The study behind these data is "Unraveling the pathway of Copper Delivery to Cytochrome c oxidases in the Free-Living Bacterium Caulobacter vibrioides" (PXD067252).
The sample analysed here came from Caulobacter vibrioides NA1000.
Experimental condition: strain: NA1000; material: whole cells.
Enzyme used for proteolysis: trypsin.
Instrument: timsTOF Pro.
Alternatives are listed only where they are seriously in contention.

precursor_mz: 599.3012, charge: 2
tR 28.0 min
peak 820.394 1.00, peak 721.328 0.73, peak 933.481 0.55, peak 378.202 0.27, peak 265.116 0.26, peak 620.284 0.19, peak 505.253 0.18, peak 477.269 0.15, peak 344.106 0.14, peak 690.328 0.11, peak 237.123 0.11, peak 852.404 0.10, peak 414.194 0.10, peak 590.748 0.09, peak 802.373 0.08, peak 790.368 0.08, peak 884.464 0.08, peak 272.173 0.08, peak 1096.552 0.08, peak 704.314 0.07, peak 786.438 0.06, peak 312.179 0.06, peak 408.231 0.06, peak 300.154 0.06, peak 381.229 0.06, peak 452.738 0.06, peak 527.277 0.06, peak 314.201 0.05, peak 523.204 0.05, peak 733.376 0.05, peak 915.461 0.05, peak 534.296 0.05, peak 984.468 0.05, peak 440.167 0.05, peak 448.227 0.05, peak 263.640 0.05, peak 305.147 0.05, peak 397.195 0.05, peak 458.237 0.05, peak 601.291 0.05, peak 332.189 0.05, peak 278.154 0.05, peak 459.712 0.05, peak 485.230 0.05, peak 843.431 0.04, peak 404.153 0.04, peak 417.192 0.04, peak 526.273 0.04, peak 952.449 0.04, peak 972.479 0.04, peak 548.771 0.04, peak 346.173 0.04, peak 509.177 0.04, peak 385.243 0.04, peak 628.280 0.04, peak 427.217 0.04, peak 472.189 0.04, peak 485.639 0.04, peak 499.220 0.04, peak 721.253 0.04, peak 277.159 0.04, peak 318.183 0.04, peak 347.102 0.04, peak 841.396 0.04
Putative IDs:
1) TYIVTDAC[+57.0215]VR - high, 99%
Molecular formula: C51H84N14O17S
Monoisotopic mass: 1196.5860 Da
Mass error: +1.6 ppm
Share of listed intensity explained: 58%
Bond coverage: 6 of 9
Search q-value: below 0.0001
Protein match: Ferredoxin-1 (fdxA, Q45972)
Species: Caulobacter vibrioides
Precursor neutral mass: 1196.588 Da
Stretches of unproven order: A7-R10
Peaks accounted for: 237.123 = a2 | 265.116 = b2 | 347.102 = DAC[+57.0215] internal | 378.202 = b3 | 417.192 = y3-NH3 | 458.237 = y8-H2O++ | 477.269 = b4 | 505.253 = y4 | 548.771 = y9++ | 620.284 = y5 | 721.328 = y6 | 820.394 = y7 | 915.461 = y8-H2O | 933.481 = y8 | 1096.552 = y9